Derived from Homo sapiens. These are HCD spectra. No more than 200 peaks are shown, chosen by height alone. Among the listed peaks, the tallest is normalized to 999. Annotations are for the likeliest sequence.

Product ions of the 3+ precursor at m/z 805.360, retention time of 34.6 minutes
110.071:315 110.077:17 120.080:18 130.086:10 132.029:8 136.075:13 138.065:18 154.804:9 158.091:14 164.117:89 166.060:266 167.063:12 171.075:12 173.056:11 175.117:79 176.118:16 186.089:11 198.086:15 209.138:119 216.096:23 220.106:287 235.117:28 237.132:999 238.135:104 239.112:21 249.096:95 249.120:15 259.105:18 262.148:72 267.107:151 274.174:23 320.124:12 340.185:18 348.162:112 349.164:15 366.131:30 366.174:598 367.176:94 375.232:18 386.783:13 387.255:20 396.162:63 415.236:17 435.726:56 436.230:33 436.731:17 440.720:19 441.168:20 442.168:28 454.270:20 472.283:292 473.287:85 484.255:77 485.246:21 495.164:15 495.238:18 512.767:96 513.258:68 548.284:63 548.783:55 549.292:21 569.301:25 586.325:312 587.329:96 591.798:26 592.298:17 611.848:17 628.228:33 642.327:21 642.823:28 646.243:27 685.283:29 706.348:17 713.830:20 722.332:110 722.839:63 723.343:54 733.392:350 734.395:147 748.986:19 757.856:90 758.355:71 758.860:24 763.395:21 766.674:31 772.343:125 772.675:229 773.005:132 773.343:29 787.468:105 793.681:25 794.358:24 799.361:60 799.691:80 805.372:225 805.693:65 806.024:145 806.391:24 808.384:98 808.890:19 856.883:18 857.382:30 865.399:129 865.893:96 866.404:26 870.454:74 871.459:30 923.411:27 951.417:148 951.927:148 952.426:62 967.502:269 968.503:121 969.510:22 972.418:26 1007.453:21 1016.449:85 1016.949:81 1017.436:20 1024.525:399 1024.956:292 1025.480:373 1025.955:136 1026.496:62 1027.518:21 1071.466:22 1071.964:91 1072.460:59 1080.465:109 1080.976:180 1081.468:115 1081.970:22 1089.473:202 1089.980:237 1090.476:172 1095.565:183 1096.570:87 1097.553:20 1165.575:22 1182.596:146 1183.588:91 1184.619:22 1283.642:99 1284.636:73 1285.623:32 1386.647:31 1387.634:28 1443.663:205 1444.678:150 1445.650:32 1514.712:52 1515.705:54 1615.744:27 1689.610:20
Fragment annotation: 175.117 = y1+ +R | 262.148 = y2+ +S | 375.232 = y3+ +L | 472.283 = y4+ +P | 586.325 = y5+ +N | 733.392 = y6+ +F | 870.454 = y7+ +H | 435.726 = y7++ | 967.502 = y8+ +P | 484.255 = y8++ | 1024.525 = y9+ +G | 512.767 = y9++ | 1095.565 = y10+ +A | 548.284 = y10++ | 1182.596 = y11+ +S | 591.798 = y11++ | 1283.642 = y12+ +T | 642.327 = y12++ | 1443.663 = y13+ +C(cam) | 722.332 = y13++ | 951.417 = y18++ | 628.228 = b5+ | 158.091 = y1-NH3+ | 454.270 = y4-H2O+ | 569.301 = y5-NH3+ | 1165.575 = y11-NH3+ | 713.830 = y13-NH3++ | 198.086 = int(SAG-H2O) | 216.096 = int(SAG) | 320.124 = int(FGD) | 110.071 = imm(H) | 120.080 = imm(F) | 436.230 = y7++ isotope | 436.731 = y7++ 2nd isotope | 473.287 = y4+ isotope | 548.783 = y10++ isotope | 587.329 = y5+ isotope | 592.298 = y11++ isotope | 642.823 = y12++ isotope | 722.839 = y13++ isotope | 723.343 = y13++ 2nd isotope | 734.395 = y6+ isotope | 871.459 = y7+ isotope | 951.927 = y18++ isotope | 952.426 = y18++ 2nd isotope | 968.503 = y8+ isotope | 969.510 = y8+ 2nd isotope | 1096.570 = y10+ isotope | 1284.636 = y12+ isotope | 1444.678 = y13+ isotope
Peptide candidates: {"(ac)-HEFGDNTAGC(cam)TSAGPHFNPLSR": "95%"}
Modified residues: acetylation on the N-terminus and carbamidomethylation on C10
Formula: C102H148N32O35S
Theoretical neutral mass: 2413.0506 Da
Cleavages seen: 15 of 21
Protein match: Superoxide dismutase [Cu-Zn] (SOD1, P00441)
Protein positions: 49-70
Precursor neutral mass: 2413.058 Da